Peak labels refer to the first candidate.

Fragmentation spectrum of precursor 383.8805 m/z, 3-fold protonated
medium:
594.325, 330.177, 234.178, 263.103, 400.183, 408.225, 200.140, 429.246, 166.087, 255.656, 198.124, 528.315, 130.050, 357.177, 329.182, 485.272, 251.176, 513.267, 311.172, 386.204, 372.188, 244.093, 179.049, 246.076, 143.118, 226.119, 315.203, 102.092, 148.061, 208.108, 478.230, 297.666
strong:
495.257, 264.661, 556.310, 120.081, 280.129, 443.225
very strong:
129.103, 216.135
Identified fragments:
166.087	y1
280.129	y2
408.225	y3
495.257	y4
594.325	y5
297.666	y5++
200.140	b2
386.204	b4
443.225	b5
556.310	b6
263.103	y2-NH3
478.230	y4-NH3
528.315	a6
244.093	int. ADG
315.203	int. VSK
330.177	int. SKN
357.177	int. ADGI
372.188	int. KADG
429.246	int. VSKN
120.081	imm. F
Matches:
* AKADGIVSKNF [0.99]
Modifications: none
Molecular formula: C51H84N14O16
Monoisotopic mass: 1148.6190 Da
Bonds covered: 8 of 10
Protein: Small ribosomal subunit protein eS21 (Rps21, Q9CQR2)
Protein positions: 73-83
Organism: Mus musculus
Precursor neutral mass: 1148.620 Da

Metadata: Sample species: Mus musculus. Keep in mind that nobody digested this sample with a protease before measuring it. The experiment used HCD for fragmentation.